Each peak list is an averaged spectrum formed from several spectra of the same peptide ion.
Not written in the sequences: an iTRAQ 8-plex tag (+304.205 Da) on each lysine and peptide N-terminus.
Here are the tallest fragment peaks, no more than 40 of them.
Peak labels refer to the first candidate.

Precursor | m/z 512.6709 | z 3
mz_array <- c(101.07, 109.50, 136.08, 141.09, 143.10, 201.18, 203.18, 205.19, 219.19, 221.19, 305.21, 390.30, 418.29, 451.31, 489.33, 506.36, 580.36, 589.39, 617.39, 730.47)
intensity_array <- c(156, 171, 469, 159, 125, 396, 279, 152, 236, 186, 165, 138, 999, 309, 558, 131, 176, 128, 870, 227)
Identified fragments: 451.31 -> y1, 580.36 -> y2, 418.29 -> b1, 489.33 -> b2, 617.39 -> b3, 730.47 -> b4, 390.30 -> a1, 589.39 -> a3, 101.07 -> immonium Q, 305.21 -> intact tag
Match: LAQLLIEK, 0.80; alternatively IAQLIIEK, 0.15
The sequence fits with Ile and with Leu.

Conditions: Sampled organism(s): Arabidopsis thaliana. How were the ions fragmented? By HCD.